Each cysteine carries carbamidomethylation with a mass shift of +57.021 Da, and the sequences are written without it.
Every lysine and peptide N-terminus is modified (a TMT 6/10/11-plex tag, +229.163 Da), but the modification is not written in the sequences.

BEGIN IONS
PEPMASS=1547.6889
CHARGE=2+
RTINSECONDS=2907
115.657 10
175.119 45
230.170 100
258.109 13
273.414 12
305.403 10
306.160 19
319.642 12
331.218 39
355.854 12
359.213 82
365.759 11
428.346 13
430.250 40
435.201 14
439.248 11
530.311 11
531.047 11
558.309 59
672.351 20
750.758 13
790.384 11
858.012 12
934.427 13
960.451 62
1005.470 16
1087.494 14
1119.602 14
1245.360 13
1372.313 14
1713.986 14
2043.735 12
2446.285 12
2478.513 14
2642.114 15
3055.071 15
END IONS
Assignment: EAQNTCAM(ox)LTTFNEVDM(ox)SNIQEMR (0.90)
Modified residues: oxidation on M8 and oxidation on M17
Theoretical neutral mass: 3093.3714 Da
Intensity explained: 64%
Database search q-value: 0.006
Protein's organism: Mus musculus
Observed mass: 3093.363 Da
Order not fixed by the main ion series: T5-S18, N19-Q21
Ion assignments: 175.119: y1, 230.170: cleaved tag, 258.109: int. QE, 306.160: y2, 331.218: a1, 359.213: b1, 430.250: b2, 435.201: y3, 530.311: a3, 558.309: b3, 672.351: b4, 790.384: y6, 960.451: y8-CH4SO

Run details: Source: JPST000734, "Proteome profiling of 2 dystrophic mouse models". The sample analysed here came from Mus musculus. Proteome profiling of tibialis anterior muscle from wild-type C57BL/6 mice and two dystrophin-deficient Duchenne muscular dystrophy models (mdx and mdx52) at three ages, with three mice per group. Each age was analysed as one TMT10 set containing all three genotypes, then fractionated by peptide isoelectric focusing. The sample: strain: C57BL/6 background; material: tibialis anterior muscle; health: mixed: healthy and Duchenne muscular dystrophy models; time: 16 weeks of age; multiplexed genotypes: wild type, mdx, mdx52 (3 mice each); fraction: IEF fraction 11. Protein digestion was performed with trypsin. The measurements used Q Exactive as the mass spectrometer and HCD for fragmentation.